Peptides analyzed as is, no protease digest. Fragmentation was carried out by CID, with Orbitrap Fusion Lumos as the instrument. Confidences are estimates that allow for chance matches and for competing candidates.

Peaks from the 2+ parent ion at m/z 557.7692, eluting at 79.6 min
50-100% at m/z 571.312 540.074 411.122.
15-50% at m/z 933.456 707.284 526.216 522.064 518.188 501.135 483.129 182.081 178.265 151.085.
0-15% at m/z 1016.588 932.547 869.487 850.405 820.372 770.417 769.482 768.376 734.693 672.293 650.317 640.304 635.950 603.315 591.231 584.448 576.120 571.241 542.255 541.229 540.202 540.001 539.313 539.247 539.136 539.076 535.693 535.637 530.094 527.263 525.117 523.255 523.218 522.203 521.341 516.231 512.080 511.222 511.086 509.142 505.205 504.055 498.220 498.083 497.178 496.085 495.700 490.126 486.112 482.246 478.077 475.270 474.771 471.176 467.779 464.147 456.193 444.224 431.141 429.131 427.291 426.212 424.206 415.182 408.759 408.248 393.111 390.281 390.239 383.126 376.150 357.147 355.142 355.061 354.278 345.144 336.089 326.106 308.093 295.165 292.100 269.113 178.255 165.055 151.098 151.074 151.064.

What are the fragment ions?
182.08: y1 | 295.17: y2 | 408.25: y3 | 571.31: y4 | 431.14: b4 | 707.28: b6 | 820.37: b7 | 933.46: b8 | 390.24: y3-H2O | 526.22: b5-H2O

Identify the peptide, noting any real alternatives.
AEDDIYLLY, confident, 99%

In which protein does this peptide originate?
RNA-binding protein 12B (RBM12B, Q8IXT5), residues 426 to 434.

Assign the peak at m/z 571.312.
m/z 571.312 corresponds to y4, i.e. the last 4 residues (YLLY), charge 1+.

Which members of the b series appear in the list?
b4, b6, b7 and b8.

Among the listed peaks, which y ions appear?
y1, y2, y3 and y4.